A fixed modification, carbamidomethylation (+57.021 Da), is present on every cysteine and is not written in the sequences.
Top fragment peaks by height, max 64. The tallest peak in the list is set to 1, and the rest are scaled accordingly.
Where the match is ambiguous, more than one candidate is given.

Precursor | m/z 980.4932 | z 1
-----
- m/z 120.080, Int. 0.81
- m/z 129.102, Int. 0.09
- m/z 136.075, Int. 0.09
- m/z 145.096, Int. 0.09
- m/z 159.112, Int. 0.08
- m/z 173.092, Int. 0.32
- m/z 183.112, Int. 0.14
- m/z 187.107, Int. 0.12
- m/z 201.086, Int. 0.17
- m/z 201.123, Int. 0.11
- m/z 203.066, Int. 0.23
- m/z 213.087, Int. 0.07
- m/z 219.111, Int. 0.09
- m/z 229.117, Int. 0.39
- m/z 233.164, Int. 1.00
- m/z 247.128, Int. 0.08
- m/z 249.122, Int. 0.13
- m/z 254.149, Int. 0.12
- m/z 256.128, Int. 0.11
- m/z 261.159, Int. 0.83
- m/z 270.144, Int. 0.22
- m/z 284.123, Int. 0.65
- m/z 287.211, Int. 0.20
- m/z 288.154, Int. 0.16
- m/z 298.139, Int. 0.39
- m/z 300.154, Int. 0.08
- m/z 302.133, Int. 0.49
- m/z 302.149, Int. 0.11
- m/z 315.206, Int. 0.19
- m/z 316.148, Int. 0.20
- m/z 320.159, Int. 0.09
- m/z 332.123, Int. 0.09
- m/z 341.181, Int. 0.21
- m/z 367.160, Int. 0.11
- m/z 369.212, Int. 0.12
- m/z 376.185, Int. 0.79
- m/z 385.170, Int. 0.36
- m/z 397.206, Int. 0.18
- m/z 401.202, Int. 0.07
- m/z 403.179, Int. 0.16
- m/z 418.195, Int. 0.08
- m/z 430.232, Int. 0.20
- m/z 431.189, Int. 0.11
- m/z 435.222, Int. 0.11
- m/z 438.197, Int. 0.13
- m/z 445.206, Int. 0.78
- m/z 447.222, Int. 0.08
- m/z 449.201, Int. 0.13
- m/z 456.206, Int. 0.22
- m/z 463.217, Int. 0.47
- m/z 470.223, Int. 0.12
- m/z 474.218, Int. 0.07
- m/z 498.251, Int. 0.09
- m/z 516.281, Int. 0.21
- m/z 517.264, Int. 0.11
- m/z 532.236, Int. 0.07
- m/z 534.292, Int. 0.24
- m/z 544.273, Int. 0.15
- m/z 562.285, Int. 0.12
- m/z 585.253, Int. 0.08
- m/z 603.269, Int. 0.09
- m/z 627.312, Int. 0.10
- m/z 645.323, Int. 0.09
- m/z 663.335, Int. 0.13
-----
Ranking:
* FLDSVTAEV	almost certain, 99%
Formula: C44H69N9O16
Theoretical neutral mass: 979.4862 Da
Precursor error: -0.3 ppm
Intensity explained: 60%
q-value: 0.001
Protein match: Beta-mannosidase (MANBA, O00462)
Position in protein: 428-436
Precursor neutral mass: 979.486 Da
Annotated peaks: 120.080 imm(F), 229.117 y2-H2O, 233.164 a2, 247.128 y2, 261.159 b2, 270.144 internal SVT-H2O, 284.123 internal DSV-H2O, 288.154 internal SVT, 298.139 internal LDS-H2O, 300.154 y3-H2O, 302.133 internal DSV, 316.148 internal LDS, 376.185 b3, 401.202 y4-H2O, 403.179 internal DSVT, 435.222 a4, 445.206 b4-H2O, 463.217 b4, 534.292 a5, 544.273 b5-H2O, 562.285 b5, 645.323 b6-H2O, 663.335 b6

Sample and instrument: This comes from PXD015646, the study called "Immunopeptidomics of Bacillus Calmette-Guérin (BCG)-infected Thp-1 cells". Sample details: organism: Homo sapiens infected with Mycobacterium bovis BCG; strain: THP-1; material: macrophage-like cells (PMA-differentiated); treatment: infection with BCG-GFP; extract: HLA class I-bound peptides (W6/32 immunoprecipitation); fraction: pooled odd HPLC fractions. There was no protease digestion in this experiment. MS/MS acquired on Orbitrap Fusion Lumos.